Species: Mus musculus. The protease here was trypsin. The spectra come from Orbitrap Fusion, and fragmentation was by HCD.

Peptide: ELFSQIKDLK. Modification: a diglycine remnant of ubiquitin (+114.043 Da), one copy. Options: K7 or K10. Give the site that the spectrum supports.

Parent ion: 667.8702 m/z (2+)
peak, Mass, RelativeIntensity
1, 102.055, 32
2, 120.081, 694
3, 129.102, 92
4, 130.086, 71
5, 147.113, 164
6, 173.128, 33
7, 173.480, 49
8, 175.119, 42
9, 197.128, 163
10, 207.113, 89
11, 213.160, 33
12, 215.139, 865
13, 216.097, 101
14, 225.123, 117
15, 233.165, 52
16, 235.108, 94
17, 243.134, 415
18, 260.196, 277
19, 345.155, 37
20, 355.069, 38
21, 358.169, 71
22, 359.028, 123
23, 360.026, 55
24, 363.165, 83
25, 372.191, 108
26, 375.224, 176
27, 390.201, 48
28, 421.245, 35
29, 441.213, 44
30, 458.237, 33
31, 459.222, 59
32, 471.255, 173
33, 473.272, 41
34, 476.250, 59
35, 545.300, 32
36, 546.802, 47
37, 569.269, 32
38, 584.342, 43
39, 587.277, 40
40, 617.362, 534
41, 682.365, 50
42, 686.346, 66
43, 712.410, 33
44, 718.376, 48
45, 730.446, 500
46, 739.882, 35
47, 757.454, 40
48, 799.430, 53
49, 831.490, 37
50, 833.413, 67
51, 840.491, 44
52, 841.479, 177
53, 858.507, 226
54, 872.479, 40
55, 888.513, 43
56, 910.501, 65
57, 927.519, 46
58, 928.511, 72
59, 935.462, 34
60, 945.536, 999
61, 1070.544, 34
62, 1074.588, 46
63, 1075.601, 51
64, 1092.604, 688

The modification sits at K7, so the peptide is ELFSQIK[GG]DLK. A fit to y1 at 147.113, y2 at 260.196 and y3 at 375.224 is obtained with K7 and not with K10.

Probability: 99%
Peak assignments:
- 102.055: a1
- 120.081: F immonium
- 129.102: y1-H2O
- 130.086: y1-NH3
- 147.113: y1
- 207.113: internal FS-CO
- 215.139: a2
- 216.097: internal SQ
- 225.123: b2-H2O
- 235.108: internal FS
- 243.134: b2
- 260.196: y2
- 345.155: internal FSQ-H2O
- 358.169: internal K[GG]D
- 363.165: internal FSQ
- 372.191: b3-H2O
- 375.224: y3
- 390.201: b3
- 421.245: y6-NH3^2
- 459.222: b4-H2O
- 471.255: internal IK[GG]D
- 473.272: y7^2
- 476.250: internal LFSQ
- 546.802: y8^2
- 584.342: internal IK[GG]DL
- 587.277: b5-H2O
- 617.362: y4
- 718.376: b6
- 730.446: y5
- 840.491: y6-H2O
- 841.479: y6-NH3
- 858.507: y6
- 927.519: y7-H2O
- 928.511: y7-NH3
- 945.536: y7
- 1074.588: y8-H2O
- 1092.604: y8